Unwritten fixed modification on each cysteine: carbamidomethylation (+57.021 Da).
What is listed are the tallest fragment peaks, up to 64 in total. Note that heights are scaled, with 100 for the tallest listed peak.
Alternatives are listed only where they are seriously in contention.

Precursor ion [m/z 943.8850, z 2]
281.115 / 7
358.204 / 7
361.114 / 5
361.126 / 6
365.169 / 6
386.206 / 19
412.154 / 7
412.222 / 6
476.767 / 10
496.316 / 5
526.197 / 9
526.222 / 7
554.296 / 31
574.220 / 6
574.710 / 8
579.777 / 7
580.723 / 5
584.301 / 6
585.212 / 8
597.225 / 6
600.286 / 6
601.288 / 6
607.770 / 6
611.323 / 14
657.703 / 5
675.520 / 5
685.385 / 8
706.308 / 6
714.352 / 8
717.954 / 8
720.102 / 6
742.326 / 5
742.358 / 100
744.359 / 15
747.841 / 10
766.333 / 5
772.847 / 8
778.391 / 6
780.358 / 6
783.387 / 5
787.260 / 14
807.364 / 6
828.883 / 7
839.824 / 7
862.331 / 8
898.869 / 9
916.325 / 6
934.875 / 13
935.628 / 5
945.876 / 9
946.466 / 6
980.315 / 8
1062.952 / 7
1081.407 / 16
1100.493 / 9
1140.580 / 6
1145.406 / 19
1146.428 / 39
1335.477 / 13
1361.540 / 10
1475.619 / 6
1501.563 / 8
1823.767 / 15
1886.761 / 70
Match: KDAAPAGMPGGM[+15.9949]GGM[+15.9949]GGMDF
ID confidence: good, 90%
PTMs: oxidation on M12 and oxidation on M15 | Formula: C76H119N21O27S4 | Calculated mass: 1885.7467 Da | Bond coverage: 9 of 19 | From protein: Chaperonin GroEL (groEL, P0CB35)
Explained peaks:
mz,ion
742.358,b8
1886.761,precursor
554.296,b6
1145.406,y12
386.206,b4
1081.407,y12-CH4SO
611.323,b7
934.875,precursor-H2O^2+
526.197,y5
1100.493,b12
1501.563,y16
412.154,y3
281.115,y2
1475.619,b17
607.770,b14^2+

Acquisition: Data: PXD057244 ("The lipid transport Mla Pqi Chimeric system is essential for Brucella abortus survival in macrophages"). Material from Brucella abortus was analysed. The sample: material: cell lysate; extract: Strep-tag affinity pull-down of MpcA (MagStrep XT beads). For digestion, trypsin was used. Instrument: timsTOF Pro.